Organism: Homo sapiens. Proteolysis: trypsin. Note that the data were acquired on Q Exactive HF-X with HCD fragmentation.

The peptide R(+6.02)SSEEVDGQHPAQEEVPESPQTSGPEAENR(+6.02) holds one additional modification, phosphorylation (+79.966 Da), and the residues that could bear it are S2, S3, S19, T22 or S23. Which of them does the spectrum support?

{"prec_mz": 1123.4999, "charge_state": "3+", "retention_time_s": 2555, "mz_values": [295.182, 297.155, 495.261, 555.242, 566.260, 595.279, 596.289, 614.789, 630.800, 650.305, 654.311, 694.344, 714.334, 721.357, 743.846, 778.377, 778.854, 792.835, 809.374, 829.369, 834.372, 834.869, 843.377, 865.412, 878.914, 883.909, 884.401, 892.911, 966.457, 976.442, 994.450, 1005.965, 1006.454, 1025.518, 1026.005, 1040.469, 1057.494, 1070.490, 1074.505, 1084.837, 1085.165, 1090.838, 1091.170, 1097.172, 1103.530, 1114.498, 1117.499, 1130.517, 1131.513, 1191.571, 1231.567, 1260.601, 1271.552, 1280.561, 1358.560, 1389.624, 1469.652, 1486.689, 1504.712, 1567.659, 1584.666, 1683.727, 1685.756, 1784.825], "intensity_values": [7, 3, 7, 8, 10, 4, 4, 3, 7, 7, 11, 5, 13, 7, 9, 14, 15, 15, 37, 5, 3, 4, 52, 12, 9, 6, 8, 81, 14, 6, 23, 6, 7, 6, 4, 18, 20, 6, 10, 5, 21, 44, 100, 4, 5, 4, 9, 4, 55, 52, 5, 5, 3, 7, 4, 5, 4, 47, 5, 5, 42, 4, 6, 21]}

The signal assigned to y11²⁺ at 596.289, y9 at 966.457 and y11 at 1191.571 is compatible with S19 and not with T22. Agreement with y8 at 865.412, y9 at 966.457 and y11 at 1191.571 is found for S19 but not for S23. The site that agrees with b15²⁺ at 843.377, b16²⁺ at 892.911 and b10 at 1131.513 is S19 and not S3. Result: site S19, R(+6.02)SSEEVDGQHPAQEEVPES(+79.97)PQTSGPEAENR(+6.02).

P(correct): 99%
Ions assigned: y2 295.18, internal PAQ 297.16, y4 495.26, internal PAQEE 555.24, b10²⁺ 566.26, b5 595.28, y11²⁺ 596.29, b11²⁺ 614.79, y12-H3PO4²⁺ 630.80, b12²⁺ 650.31, internal PAQEEV 654.31, b6 694.34, b13²⁺ 714.33, y6 721.36, y14-H3PO4²⁺ 743.85, y7 778.38, b14²⁺ 778.85, y14²⁺ 792.84, b7 809.37, b15-H2O²⁺ 834.37, b15-NH3²⁺ 834.87, b15²⁺ 843.38, y8 865.41, b16-H2O²⁺ 883.91, b16-NH3²⁺ 884.40, b16²⁺ 892.91, y9 966.46, b9-H2O 976.44, b9 994.45, b18²⁺ 1005.97, b19-H3PO4²⁺ 1040.47, y20-H3PO4²⁺ 1070.49, precursor-H3PO4³⁺ 1090.84, precursor-H3PO4³⁺ M+1 1091.17, precursor-H2O³⁺ 1117.50, b10 1131.51, y11 1191.57, y23-H3PO4²⁺ 1231.57, y12-H3PO4 1260.60, y23-H2O²⁺ 1271.55, y23²⁺ 1280.56, y12 1358.56, y13-H3PO4 1389.62, y14-H3PO4 1486.69, y14 1584.67, y15 1683.73, b15 1685.76, b16 1784.83